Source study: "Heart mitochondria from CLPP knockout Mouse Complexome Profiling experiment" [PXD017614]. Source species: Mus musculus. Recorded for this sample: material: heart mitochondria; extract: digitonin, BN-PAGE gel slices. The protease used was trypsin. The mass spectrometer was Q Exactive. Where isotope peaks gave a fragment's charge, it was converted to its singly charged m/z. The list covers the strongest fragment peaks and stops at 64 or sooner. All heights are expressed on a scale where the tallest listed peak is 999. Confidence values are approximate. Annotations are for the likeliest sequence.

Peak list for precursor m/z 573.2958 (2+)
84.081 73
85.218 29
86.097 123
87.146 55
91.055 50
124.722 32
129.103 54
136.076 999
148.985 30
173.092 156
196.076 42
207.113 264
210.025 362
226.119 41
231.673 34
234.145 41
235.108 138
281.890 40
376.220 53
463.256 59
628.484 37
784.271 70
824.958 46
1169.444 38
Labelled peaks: Imm-K-NH3 (84.081), Imm-L/I (86.097), y1-H2O (129.103), Imm-Y (136.076), internal AT (173.092), a2 (207.113), y2 (234.145), b2 (235.108), y4 (376.220), y5 (463.256)
Likeliest peptide: YATALYSAASK
Est. probability: 90%
Also possible: n/a
Formula: C52H80N12O17
Intensity explained: 68%
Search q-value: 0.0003
Protein: ATP synthase peripheral stalk subunit OSCP, mitochondrial (Atp5po, Q9DB20)
Position in protein: 41-51
Species: Mus musculus
Neutral mass: 1144.577 Da
Residues the ladder does not order: Y1-A2, T3-Y6, S10-K11